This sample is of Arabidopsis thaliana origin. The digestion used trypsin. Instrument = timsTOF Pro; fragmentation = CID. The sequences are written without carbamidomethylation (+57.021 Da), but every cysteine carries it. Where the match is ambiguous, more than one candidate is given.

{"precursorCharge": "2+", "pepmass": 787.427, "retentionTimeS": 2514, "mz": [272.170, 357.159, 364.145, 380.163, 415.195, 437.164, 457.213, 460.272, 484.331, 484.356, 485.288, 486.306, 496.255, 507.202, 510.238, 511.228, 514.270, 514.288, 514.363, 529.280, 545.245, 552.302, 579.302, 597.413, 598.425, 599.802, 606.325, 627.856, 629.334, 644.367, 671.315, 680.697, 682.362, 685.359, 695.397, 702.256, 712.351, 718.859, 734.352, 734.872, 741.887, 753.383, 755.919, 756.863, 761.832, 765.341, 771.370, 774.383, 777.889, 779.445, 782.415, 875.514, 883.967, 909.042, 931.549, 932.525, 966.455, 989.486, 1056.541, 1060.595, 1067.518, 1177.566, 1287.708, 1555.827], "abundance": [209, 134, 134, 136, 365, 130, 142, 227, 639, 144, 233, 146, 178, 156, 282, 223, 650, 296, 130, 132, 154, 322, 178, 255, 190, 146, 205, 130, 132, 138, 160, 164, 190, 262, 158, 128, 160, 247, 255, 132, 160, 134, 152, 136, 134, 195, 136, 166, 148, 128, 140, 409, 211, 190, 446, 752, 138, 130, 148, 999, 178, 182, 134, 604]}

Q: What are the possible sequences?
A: NATQVQGDYLPIVR [0.99]

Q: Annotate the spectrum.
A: 484.331 y4; 597.413 y5; 875.514 y7; 932.525 y8; 1060.595 y9; 1287.708 y11; 644.367 y11²⁺; 415.195 b4; 514.270 b5; 496.255 b5-H2O

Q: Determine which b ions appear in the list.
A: b4 and b5.

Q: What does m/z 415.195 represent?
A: The identity of the m/z 415.195 peak is b4: the first 4 residues (NATQ), charge 1+.